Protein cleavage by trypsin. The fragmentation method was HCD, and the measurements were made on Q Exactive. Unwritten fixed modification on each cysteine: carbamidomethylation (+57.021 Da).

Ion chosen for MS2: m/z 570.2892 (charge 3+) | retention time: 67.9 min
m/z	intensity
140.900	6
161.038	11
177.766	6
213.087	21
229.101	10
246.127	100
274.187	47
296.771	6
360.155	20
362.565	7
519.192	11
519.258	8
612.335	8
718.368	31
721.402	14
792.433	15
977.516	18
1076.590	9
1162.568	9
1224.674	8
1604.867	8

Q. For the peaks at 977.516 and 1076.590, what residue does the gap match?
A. Taking the difference yields 99.074, in agreement with valine (V), residue mass 99.068.

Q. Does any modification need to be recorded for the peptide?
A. No.

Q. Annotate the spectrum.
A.
  274.187 y2
  721.402 y6
  792.433 y7
  977.516 y9
  1076.590 y10
  612.335 y11^2
  718.368 y13^2
  246.127 a2
  213.087 int PD
  360.155 int PDF

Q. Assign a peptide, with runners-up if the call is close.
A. CIPDFVNAAFGKDVR
Confidence: firm

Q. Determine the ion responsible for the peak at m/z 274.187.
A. That's y2 at m/z 274.187, in other words the last 2 residues (VR), charge 1+.

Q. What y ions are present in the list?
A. y2, y6, y7, y9, y10, y11 and y13.

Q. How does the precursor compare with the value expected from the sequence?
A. By calculation the m/z is 570.2874, which means an error of +3.2 ppm.